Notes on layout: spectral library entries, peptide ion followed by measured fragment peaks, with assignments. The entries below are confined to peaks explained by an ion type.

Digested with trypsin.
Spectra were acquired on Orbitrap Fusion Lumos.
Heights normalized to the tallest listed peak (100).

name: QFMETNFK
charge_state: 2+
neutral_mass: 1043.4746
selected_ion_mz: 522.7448
MZ,I,ion
101.071,8,a1
104.053,56,imm(M)
120.081,46,imm(F)
129.102,21,y1-H2O
130.086,13,y1-NH3
147.113,26,y1
216.098,9,internal-TN
248.139,28,a2
258.123,24,b2-H2O
259.104,6,b2-NH3
261.090,17,internal-ME
276.134,6,b2
294.180,35,y2
389.164,8,b3-H2O
390.147,16,b3-NH3
391.197,8,y3-NH3
408.223,20,y3
476.177,6,internal-METN
509.271,69,y4
518.205,13,b4-H2O
620.302,35,y5-H2O
638.312,83,y5
733.297,37,b6-H2O
751.344,8,y6-H2O
752.330,8,y6-NH3
769.354,100,y6
880.358,10,b7-H2O
916.421,17,y7
Confidence: very high

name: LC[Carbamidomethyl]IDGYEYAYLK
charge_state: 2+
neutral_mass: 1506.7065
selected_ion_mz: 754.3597
MZ,I,ion
129.102,15,y1-H2O
133.043,10,imm(C(cam))
136.076,20,imm(Y)
147.113,16,y1
246.126,72,a2
260.197,10,y2
274.121,100,b2
293.114,7,internal-YE
336.119,7,internal-DGY
350.137,6,internal-GYE
389.150,12,internal-C[Carbamidomethyl]ID
423.260,18,y3
465.164,9,internal-DGYE
494.297,19,y4
657.362,27,y5
786.408,11,y6
949.461,8,y7
1006.485,33,y8
1121.511,68,y9
1234.600,54,y10
Confidence: very high

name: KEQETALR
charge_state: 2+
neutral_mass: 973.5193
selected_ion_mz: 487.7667
MZ,I,ion
101.107,4,a1
175.118,17,y1
240.134,15,b2-H2O
241.117,4,b2-NH3
258.144,3,b2
350.191,5,y6-H2O++
359.240,6,y3
460.286,19,y4
478.759,5,precursor-H2O++
589.327,21,y5
699.377,5,y6-H2O
717.387,70,y6
846.431,87,y7
974.528,100,precursor
Confidence: very high

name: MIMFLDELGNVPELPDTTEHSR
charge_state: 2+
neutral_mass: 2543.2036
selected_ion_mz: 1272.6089
MZ,I,ion
175.118,4,y1
217.137,9,a2
245.131,20,b2
251.121,4,internal-MF-CO
262.150,4,y2
279.115,5,internal-MF
358.160,4,b3-H2O
376.172,14,b3
392.199,9,internal-IMF
399.209,12,y3
505.224,2,b4-H2O
507.227,6,internal-MFLD
523.243,6,b4
629.297,3,y5
730.345,28,y6
751.352,2,b6
880.390,6,b7
925.403,3,y8-NH3
942.427,35,y8
1055.509,15,y9
1184.541,4,y10
1263.607,5,b11
1264.587,9,y11-NH3
1281.602,100,y11
1380.670,10,y12
1494.711,3,y13
1551.737,11,y14
1552.729,15,y14 13C
Confidence: very high